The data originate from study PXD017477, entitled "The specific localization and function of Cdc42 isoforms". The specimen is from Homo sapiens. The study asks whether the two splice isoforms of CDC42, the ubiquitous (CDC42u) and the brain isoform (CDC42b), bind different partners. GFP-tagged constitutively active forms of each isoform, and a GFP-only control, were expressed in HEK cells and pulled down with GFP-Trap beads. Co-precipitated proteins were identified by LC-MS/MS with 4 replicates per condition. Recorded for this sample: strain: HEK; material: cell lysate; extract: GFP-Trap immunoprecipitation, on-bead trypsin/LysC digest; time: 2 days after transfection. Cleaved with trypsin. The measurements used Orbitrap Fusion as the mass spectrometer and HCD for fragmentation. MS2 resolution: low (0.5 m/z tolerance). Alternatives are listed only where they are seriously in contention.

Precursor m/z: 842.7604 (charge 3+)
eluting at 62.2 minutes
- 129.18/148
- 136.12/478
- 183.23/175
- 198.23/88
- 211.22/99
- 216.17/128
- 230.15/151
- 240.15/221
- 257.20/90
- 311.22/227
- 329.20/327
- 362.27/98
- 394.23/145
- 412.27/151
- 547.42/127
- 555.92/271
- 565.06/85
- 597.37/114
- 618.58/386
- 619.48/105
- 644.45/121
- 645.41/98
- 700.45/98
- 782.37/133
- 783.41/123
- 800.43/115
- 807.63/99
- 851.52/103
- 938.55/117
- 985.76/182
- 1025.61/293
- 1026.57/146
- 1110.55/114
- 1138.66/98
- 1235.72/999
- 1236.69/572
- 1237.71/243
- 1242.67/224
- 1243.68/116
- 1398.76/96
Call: QQATQGWINTYPLSSGMSTISKK
Conf.: 99%
Modified residues: none
Molecular formula: C110H176N30O36S
Precursor error: +0.4 ppm
Share of listed intensity explained: 64%
Cleavages seen: 11 of 22
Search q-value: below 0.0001
From protein: Phosphatidylinositol 4-kinase alpha (PI4KA, P42356)
Organism: Homo sapiens
Order taken from the database: A3-Q5, G6-W7, N9-T10, G16-I20, S21-K23
Interpreted peaks: y3+ 362.27, y8+ 851.52, y9+ 938.55, y10+ 1025.61, y11+ 1138.66, y12+ 1235.72, y12++ 618.58, y13+ 1398.76, y15++ 807.63, y18++ 985.76, b2+ 257.20, b7+ 800.43, b10++ 565.06, b2-NH3+ 240.15, b3-NH3+ 311.22, b4-NH3+ 412.27, b6-NH3+ 597.37, b7-H2O+ 782.37, b10-H2O+ 1110.55, y1-H2O+ or b2++ 129.18, immonium Y 136.12, y12+ 13C 1236.69